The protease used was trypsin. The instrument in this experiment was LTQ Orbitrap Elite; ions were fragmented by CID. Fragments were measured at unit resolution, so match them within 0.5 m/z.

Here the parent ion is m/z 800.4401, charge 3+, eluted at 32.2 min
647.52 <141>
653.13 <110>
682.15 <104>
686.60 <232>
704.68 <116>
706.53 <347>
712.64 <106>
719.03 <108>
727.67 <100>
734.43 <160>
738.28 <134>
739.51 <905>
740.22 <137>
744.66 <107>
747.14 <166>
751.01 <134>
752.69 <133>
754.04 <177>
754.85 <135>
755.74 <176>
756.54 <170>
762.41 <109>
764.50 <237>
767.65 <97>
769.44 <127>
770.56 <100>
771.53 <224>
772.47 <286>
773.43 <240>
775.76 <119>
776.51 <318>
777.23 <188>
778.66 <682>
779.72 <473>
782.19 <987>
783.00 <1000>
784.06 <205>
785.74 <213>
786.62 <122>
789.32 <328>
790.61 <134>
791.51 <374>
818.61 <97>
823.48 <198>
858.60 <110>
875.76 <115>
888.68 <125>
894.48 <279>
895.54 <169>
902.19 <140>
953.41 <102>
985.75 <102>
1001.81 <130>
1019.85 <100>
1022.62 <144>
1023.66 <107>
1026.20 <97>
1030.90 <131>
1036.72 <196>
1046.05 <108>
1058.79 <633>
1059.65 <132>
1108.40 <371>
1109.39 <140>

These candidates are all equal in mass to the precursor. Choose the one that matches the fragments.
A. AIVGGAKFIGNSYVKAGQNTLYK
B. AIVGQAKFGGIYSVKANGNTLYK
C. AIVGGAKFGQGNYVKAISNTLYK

Option: A; peptide: AIVGGAKFIGNSYVKAGQNTLYK. b and y ions matched: 12 for A, 4 for B and 7 for C.

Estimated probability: 99%
Fragment annotation:
y7	823.48
y8	894.48
y9	1022.62
y12^2	686.60
y16^2	902.19
y18^2	1001.81
y20^2	1058.79
y21^2	1108.40
y21^3	739.51
b16^2	789.32
y8 M+1	895.54
y9 M+1	1023.66